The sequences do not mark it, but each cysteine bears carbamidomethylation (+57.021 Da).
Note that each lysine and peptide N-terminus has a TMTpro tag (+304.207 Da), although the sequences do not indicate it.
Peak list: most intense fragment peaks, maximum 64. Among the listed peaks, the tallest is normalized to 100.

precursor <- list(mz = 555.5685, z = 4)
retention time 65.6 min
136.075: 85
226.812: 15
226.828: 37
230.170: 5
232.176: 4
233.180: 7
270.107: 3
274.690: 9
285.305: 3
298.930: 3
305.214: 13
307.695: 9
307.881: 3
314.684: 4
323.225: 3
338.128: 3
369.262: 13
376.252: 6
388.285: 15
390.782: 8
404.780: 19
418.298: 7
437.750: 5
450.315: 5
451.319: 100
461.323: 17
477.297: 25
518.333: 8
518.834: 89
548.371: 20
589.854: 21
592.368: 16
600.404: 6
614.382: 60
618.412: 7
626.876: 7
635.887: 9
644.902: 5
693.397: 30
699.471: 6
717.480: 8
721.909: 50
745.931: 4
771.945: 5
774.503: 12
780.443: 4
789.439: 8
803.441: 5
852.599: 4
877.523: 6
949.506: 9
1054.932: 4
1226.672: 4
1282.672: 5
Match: KAIDFSDGYYK
How sure: 0.99
Mods: only the fixed ones
Chemical formula: C85[13C]21H162N16[15N]6O28
Share of listed intensity explained: 62%
Backbone bonds with an ion: 10 of 10
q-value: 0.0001
Observed mass: 2218.245 Da
Annotation:
451.32  y1
518.83  b4(2+)
136.08  immonium Y
614.38  y2
721.91  b8(2+)
693.40  b7(2+)
404.78  b2(2+)
461.32  b3(2+)
592.37  b5(2+)
305.21  intact tag
369.26  b1(2+)
635.89  b6(2+)
307.70  y2(2+)
626.88  b6-H2O(2+)
803.44  b9(2+)

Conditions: The proteins had been digested by trypsin. MS instrument: Orbitrap Fusion Lumos.